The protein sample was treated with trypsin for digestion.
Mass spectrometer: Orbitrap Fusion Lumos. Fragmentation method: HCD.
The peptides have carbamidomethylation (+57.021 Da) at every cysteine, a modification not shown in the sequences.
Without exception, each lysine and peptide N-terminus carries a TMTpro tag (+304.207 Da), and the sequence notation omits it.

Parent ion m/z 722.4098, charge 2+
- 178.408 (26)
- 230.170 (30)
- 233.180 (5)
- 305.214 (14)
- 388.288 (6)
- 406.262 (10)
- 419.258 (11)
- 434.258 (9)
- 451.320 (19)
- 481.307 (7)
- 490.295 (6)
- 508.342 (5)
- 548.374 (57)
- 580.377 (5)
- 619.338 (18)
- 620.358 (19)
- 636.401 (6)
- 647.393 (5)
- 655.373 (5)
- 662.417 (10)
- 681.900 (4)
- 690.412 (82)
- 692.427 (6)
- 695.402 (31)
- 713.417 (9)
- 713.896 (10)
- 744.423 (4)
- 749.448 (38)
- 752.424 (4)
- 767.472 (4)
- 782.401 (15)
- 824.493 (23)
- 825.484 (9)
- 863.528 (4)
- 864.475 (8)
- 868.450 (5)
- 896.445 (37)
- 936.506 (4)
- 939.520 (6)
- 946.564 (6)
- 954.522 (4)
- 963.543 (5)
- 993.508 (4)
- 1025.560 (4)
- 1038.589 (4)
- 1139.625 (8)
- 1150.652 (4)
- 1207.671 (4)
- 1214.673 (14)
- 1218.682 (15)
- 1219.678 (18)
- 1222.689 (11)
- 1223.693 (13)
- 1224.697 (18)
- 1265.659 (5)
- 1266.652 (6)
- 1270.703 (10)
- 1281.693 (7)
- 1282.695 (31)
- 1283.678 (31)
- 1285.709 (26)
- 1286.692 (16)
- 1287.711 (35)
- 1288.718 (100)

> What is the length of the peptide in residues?
It contains 7 residues.

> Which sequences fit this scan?
1. NAEYNPK - high

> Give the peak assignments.
451.320: y1
548.374: y2
662.417: y3
825.484: y4
954.522: y5
1025.560: y6
419.258: b1
490.295: b2
619.338: b3
782.401: b4
896.445: b5
936.506: y5-H2O
868.450: a5
713.896: parent-NH3(2+)
305.214: tag ion